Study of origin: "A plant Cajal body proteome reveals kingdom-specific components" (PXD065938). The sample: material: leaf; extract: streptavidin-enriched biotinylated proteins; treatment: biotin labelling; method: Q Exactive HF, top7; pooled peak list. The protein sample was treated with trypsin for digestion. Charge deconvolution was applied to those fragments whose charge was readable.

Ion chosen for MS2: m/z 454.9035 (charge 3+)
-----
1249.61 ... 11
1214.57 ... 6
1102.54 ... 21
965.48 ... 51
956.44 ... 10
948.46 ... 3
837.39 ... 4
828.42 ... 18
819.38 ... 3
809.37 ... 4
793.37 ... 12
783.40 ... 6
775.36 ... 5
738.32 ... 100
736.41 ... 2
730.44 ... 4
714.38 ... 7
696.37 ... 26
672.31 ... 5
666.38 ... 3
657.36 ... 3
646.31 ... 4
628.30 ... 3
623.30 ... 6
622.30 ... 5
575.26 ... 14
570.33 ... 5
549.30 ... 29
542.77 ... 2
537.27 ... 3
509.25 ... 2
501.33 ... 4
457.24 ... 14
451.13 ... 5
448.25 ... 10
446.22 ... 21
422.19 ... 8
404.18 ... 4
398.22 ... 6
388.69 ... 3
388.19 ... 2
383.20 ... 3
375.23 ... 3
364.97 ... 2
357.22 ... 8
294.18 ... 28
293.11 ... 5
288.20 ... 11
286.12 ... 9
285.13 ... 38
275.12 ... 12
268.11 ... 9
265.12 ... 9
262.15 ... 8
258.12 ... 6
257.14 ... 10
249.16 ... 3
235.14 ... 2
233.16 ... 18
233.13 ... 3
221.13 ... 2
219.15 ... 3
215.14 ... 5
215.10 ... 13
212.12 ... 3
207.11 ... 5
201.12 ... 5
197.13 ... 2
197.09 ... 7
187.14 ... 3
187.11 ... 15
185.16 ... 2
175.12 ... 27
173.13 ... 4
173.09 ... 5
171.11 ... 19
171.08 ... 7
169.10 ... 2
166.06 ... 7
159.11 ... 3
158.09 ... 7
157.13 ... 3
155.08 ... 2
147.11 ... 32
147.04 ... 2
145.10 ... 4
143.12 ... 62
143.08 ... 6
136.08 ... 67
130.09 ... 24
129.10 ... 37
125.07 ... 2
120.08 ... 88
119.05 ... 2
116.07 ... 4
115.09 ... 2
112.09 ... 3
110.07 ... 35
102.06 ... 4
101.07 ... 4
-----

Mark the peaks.
m/z 147.11: y1 +K
m/z 294.18: y2 +F
m/z 457.24: y3 +Y
m/z 570.33: y4 +L
m/z 657.36: y5 +S
m/z 714.38: y6 +G
m/z 828.42: y7 +N
m/z 965.48: y8 +H
m/z 1102.54: y9 +H
m/z 1249.61: y10 +F
m/z 398.22: b3 +IFH
m/z 793.37: b7
m/z 129.10: y1-H2O
m/z 130.09: y1-NH3
m/z 696.37: y6-H2O
m/z 948.46: y8-NH3
m/z 542.77: y9-H2O++
m/z 775.36: b7-H2O
m/z 388.19: b7-H2O++
m/z 233.16: a2
m/z 173.13: SL-CO internal
m/z 201.12: SL internal
m/z 257.14: FH-CO internal
m/z 275.12: HH internal
m/z 285.13: FH internal
m/z 422.19: FHH internal
m/z 110.07: immonium H
m/z 120.08: immonium F
m/z 136.08: immonium Y

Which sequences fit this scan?
IFHHNGSLYFK
Chance of being right: 0.99

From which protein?
Eukaryotic translation initiation factor 2A (LOC104214969, A0A1U7VMD0, Nicotiana sylvestris), residues 391 to 401 (not unique: other genes encoding it, 5).

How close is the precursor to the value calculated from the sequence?
Taking 454.9033 as the calculated m/z, the error equals +0.5 ppm.

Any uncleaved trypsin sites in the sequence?
None were missed.